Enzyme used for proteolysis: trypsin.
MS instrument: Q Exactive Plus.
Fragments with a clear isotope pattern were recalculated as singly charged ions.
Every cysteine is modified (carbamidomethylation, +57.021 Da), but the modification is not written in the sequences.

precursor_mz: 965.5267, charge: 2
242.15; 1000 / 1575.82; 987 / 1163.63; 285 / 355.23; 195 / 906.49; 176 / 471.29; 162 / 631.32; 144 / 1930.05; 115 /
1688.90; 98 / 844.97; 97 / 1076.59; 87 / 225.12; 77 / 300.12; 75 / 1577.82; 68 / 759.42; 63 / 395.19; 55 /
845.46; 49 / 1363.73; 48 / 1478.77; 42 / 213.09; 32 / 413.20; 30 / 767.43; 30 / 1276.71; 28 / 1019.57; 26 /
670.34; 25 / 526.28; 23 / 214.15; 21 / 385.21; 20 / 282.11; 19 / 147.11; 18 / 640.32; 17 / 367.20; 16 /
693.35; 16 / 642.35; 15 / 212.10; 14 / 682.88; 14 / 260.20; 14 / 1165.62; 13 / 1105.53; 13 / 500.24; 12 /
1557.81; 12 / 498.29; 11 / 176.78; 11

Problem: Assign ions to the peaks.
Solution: {"b2": 242.15, "y14": 1575.82, "y10": 1163.63, "b3": 355.23, "y7": 906.49, "y4": 471.29, "y5": 631.32, "precursor": 1930.05, "y15": 1688.90, "y9": 1076.59, "b2-NH3": 225.12, "PDS internal": 300.12, "y6": 759.42, "y12": 1363.73, "y13": 1478.77, "PD internal": 213.09, "LPDS internal": 413.20, "b7": 767.43, "y11": 1276.71, "y8": 1019.57, "a2": 214.15, "PDS-H2O internal": 282.11, "y1": 147.11, "PN internal": 212.10, "y2": 260.20, "PDSIS internal": 500.24, "y14-H2O": 1557.81}

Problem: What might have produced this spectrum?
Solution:
- IQLPDSISGIFKCPNLK (99%)

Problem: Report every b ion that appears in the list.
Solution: b2, b3 and b7.